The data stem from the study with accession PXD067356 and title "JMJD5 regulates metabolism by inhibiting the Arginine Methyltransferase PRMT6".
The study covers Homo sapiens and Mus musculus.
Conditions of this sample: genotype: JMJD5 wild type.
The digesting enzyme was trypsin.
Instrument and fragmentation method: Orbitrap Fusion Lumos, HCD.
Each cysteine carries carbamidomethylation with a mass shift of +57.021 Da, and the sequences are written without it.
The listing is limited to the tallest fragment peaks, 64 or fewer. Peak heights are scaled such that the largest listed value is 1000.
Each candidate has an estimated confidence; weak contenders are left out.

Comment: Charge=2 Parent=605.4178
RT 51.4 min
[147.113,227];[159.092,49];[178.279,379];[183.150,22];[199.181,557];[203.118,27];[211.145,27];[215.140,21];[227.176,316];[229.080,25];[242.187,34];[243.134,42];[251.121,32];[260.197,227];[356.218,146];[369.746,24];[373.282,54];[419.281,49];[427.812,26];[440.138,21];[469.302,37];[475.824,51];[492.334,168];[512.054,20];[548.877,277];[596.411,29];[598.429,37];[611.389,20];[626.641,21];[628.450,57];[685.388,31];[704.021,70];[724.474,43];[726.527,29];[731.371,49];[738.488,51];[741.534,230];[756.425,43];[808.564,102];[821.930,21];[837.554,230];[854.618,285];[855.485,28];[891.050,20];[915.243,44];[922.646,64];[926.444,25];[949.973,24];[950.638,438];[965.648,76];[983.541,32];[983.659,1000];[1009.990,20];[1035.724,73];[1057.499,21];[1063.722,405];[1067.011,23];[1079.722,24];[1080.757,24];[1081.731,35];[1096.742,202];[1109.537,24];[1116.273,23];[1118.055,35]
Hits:
  ILEIIRVILK (99%)
Intensity explained: 79%
Backbone bonds with an ion: 9 of 9
Order not shown by the fragments: none
Interpreted peaks:
[147.113,227] [y1];[159.092,49] [?];[178.279,379] [?];[183.150,22] [?];[199.181,557] [a2];[203.118,27] [?];[211.145,27] [?];[215.140,21] [int. LE-28];[227.176,316] [b2];[229.080,25] [?];[242.187,34] [y2-18];[243.134,42] [int. LE];[251.121,32] [?];[260.197,227] [y2];[356.218,146] [b3];[369.746,24] [b6^2+];[373.282,54] [y3];[419.281,49] [b7^2+];[427.812,26] [y7^2+];[440.138,21] [?];[469.302,37] [b4];[475.824,51] [b8^2+];[492.334,168] [y8^2+];[512.054,20] [?];[548.877,277] [y9^2+];[596.411,29] [prec-18^2+];[598.429,37] [?];[611.389,20] [?];[626.641,21] [?];[628.450,57] [y5];[685.388,31] [?];[704.021,70] [?];[724.474,43] [?];[726.527,29] [?];[731.371,49] [?];[738.488,51] [b6];[741.534,230] [y6];[756.425,43] [?];[808.564,102] [?];[821.930,21] [?];[837.554,230] [b7];[854.618,285] [y7];[855.485,28] [?];[891.050,20] [?];[915.243,44] [?];[922.646,64] [a8];[926.444,25] [?];[949.973,24] [?];[950.638,438] [b8];[965.648,76] [y8-18];[983.541,32] [?];[983.659,1000] [y8];[1009.990,20] [?];[1035.724,73] [a9];[1057.499,21] [?];[1063.722,405] [b9];[1067.011,23] [?];[1079.722,24] [y9-17];[1080.757,24] [?];[1081.731,35] [?];[1096.742,202] [y9];[1109.537,24] [?];[1116.273,23] [?];[1118.055,35] [?]